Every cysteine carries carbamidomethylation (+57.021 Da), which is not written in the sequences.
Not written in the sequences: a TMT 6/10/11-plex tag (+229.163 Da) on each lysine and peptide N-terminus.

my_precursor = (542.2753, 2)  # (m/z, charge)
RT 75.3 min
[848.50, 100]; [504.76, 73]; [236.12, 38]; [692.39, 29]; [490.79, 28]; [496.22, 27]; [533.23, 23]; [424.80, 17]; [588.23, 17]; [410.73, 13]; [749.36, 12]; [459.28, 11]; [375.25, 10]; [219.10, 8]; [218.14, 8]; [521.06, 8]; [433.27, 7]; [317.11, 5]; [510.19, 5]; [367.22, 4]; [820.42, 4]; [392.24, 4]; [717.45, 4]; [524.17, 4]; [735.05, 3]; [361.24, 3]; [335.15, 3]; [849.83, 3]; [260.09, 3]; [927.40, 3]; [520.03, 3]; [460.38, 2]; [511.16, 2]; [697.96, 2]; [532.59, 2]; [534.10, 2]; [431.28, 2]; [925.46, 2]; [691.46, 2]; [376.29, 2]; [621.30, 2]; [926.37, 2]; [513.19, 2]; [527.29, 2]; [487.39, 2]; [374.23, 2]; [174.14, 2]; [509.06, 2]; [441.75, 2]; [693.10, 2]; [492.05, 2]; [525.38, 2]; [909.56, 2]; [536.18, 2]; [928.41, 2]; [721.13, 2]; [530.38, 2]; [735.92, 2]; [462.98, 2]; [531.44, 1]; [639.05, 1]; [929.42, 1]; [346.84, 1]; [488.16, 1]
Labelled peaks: 236.12 is y2; 335.15 is y3; 392.24 is y4; 588.23 is y6; 717.45 is y7; 367.22 is b1; 496.22 is b2; 692.39 is b4; 749.36 is b5; 375.25 is b5++; 848.50 is b6; 424.80 is b6++; 504.76 is b7++; 218.14 is y2-H2O; 219.10 is y2-NH3; 317.11 is y3-H2O; 820.42 is a6; 533.23 is prec-H2O++
Candidate peptides:
1. HEPVGVCG (99%)
Mods: only the fixed ones; Molecular formula: C43[13C]4H75N12[15N]O14S; Calculated monoisotopic mass: 1082.5382 Da; Mass error: -2.0 ppm; Explained intensity: 72%; Cleavages seen: 6 of 7; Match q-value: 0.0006; Observed mass: 1082.536 Da; Specificity: one end was not made by the enzyme

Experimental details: Species: Rattus norvegicus. The sample: strain: Han Wistar (RjHan:WI); time: 12 weeks on diet; diet: CDAA and CSAA animals mixed in one TMT plex. Digestion: trypsin. Mass spectrometer Orbitrap Fusion Lumos, fragmentation CID. Fragment tolerance: 0.5 m/z.